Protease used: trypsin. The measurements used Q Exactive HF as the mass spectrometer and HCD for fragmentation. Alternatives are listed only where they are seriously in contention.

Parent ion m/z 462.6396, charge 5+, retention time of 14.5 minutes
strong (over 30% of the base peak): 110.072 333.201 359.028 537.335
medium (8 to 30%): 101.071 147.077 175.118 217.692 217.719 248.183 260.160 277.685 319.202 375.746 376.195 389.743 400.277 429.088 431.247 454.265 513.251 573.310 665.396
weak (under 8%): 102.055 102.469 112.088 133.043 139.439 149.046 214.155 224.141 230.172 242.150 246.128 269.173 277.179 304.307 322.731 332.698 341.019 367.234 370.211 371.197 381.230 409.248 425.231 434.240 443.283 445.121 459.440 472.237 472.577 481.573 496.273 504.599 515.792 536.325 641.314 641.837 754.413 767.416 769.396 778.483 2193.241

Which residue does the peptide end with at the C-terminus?
R, that is, arginine.

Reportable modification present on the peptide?
Yes, list a TMT 6/10/11-plex tag on the N-terminus, a TMT 6/10/11-plex tag on K2, carbamidomethylation on C4 and carbamidomethylation on C8.

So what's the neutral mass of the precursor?
Using (m/z − 1.00728) × 5, the mass is 2308.162 Da.

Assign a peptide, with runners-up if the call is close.
[+229.1629]-GK[+229.1629]PC[+57.0215]EDHC[+57.0215]ILQHSNR, firm

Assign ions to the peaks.
immonium Q 101.071, immonium E 102.055, immonium H 110.072, immonium R-NH3 112.088, immonium C(cam) 133.043, y1 175.118, cleaved tag 230.172, b2++ 322.731, y3 376.195, y7-H2O++ 425.231, y7++ 434.240, b8+++ 481.573, y4 513.251, b5++ 515.792, b6++ 573.310, y5 641.314, b7++ 641.837, b9-H2O++ 769.396

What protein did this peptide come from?
Protein Abitram (Abitram, D4AE08), residues 42 to 56.

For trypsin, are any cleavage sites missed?
No missed cleavages.

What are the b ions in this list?
b2, b5, b6, b7 and b8.